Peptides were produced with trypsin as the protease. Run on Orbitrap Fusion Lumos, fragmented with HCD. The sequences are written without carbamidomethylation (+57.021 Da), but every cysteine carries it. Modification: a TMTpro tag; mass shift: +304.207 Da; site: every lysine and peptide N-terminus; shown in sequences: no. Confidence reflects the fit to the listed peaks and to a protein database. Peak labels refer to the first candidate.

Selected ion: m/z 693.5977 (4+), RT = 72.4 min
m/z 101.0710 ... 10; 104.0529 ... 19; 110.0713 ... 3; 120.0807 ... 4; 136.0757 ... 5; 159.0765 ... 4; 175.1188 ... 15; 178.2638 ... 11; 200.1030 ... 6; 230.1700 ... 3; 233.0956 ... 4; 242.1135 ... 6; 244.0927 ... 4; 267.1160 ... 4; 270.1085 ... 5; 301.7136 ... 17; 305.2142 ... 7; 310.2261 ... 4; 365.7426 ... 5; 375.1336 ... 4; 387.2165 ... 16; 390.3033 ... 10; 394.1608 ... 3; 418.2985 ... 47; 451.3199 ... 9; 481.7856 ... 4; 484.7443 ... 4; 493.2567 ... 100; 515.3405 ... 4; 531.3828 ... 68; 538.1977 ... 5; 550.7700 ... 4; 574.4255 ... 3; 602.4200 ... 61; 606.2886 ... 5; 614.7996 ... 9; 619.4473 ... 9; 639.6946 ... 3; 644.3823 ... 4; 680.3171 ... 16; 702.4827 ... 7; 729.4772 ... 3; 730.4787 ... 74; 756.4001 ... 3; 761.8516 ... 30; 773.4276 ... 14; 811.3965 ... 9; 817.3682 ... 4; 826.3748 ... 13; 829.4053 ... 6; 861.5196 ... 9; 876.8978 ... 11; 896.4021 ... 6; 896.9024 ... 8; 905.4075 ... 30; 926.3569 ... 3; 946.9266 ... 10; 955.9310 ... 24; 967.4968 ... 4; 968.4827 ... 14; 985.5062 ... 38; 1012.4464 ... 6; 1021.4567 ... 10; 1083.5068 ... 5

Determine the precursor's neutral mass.
Subtract 1.00728 from the m/z and multiply the result by 4: 2770.362 Da.

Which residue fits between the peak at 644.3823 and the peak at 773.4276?
Observed difference: 129.0453. Matching residue: glutamate (E). Residue mass: 129.0426.

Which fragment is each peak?
y1 = 175.1188, y4 = 515.3405, y5 = 644.3823, y6 = 773.4276, y6^2+ = 387.2165, y8 = 985.5062, y8^2+ = 493.2567, y9^2+ = 550.7700, y10^2+ = 614.7996, y11^2+ = 680.3171, y12^2+ = 761.8516, y13^2+ = 826.3748, y14^2+ = 876.8978, y15^2+ = 905.4075, y16^2+ = 955.9310, y17^2+ = 1021.4567, b1 = 418.2985, b2 = 531.3828, b3 = 602.4200, b4 = 730.4787, b5 = 861.5196, y6-NH3 = 756.4001, y8-H2O = 967.4968, y8-NH3 = 968.4827, y8-NH3^2+ = 484.7443, y9-NH3 = 1083.5068, y10-NH3^2+ = 606.2886, y13-H2O^2+ = 817.3682, y15-H2O^2+ = 896.4021, y15-NH3^2+ = 896.9024, y16-H2O^2+ = 946.9266, y17-H2O^2+ = 1012.4464, a1 = 390.3033, a3 = 574.4255, a4 = 702.4827, internal TG = 159.0765, internal AQ = 200.1030, internal MT = 233.0956, internal QD = 244.0927, internal MQD = 375.1336, internal TEY = 394.1608, internal YMQD = 538.1977, Q immonium = 101.0710, M immonium = 104.0529, Y immonium = 136.0757, intact tag = 305.2142

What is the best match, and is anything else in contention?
{"ILAQMTGTEYMQDPDEEALRR": "near certain, 99%"}

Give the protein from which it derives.
LIM domain-binding protein 3 (Ldb3, Q9JKS4), residues 274 to 294.

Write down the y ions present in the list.
y1, y4, y5, y6, y8, y9, y10, y11, y12, y13, y14, y15, y16 and y17.

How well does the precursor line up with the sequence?
m/z calculated: 693.5970. Resulting error: +1.0 ppm.

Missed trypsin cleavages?
1 left uncut: after R20.